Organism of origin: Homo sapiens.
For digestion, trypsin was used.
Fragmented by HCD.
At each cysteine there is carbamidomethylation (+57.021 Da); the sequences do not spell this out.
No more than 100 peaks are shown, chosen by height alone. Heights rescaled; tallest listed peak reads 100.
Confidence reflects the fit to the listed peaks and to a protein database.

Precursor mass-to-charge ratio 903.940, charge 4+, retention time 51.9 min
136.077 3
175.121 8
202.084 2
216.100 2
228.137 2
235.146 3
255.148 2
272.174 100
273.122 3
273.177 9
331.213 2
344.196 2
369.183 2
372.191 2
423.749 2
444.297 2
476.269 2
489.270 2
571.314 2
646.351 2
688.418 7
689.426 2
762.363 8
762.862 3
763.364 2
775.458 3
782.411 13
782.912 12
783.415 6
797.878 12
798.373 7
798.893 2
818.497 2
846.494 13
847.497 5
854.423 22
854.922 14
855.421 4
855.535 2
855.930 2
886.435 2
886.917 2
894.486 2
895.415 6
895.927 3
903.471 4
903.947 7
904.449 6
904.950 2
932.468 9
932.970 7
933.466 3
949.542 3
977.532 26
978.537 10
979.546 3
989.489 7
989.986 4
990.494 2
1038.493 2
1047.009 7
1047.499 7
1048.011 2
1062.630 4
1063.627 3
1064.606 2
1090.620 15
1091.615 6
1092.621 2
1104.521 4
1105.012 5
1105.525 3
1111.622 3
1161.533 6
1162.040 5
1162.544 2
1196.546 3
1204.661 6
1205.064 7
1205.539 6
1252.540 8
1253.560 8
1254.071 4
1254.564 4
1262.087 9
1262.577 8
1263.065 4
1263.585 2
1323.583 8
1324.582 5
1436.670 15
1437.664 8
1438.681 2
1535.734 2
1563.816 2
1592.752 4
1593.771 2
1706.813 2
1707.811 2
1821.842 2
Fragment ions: [(175.121, "y1+"), (272.174, "y2+"), (762.363, "y14++"), (797.878, "y15++"), (854.423, "y16++"), (932.468, "y18++"), (989.489, "y19++"), (1047.009, "y20++"), (1104.521, "y21++"), (1161.533, "y22++"), (1205.064, "y23++"), (1262.087, "y24++"), (476.269, "b4+"), (688.418, "b6+"), (775.458, "b7+"), (846.494, "b8+"), (423.749, "b8++"), (977.532, "b9+"), (489.270, "b9++"), (1090.620, "b10+"), (1204.661, "b11+"), (646.351, "b12++"), (1535.734, "b30++"), (255.148, "y2-NH3+"), (1038.493, "y20-NH3++"), (1196.546, "y23-NH3++"), (1253.560, "y24-NH3++"), (895.415, "b17-NH3++"), (235.146, "a2+"), (818.497, "a8+"), (949.542, "a9+"), (1062.630, "a10+"), (903.947, "p++++"), (202.084, "internal NS"), (216.100, "internal TGG"), (228.137, "internal IN"), (136.077, "immonium Y"), (273.177, "y2+ iso1"), (689.426, "b6+ iso1"), (762.862, "y14++ iso1"), (763.364, "y14++ iso2"), (798.373, "y15++ iso1"), (847.497, "b8+ iso1"), (854.922, "y16++ iso1"), (855.421, "y16++ iso2"), (855.930, "y16++ iso3"), (932.970, "y18++ iso1"), (933.466, "y18++ iso2"), (978.537, "b9+ iso1"), (979.546, "b9+ iso2"), (989.986, "y19++ iso1"), (990.494, "y19++ iso2"), (1063.627, "a10+ iso1"), (1091.615, "b10+ iso1"), (1092.621, "b10+ iso2"), (1162.040, "y22++ iso1"), (1162.544, "y22++ iso2"), (1254.071, "y24-NH3++ iso1"), (1254.564, "y24-NH3++ iso2")]
Sequence: YVGRVLSAMINSNDDNGVLAGNWSGTYTGGRDPR
Confidence in the match: 99%
PTMs: none | Formula: C153H238N48O52S | Monoisotopic mass: 3611.7175 Da | Backbone bonds with an ion: 18 of 33 | Protein's organism: Homo sapiens | Observed mass: 3611.731 Da | Stretches of unproven order: Y1-R4, V5-L6, G17-V18, G21-G30, R31-D32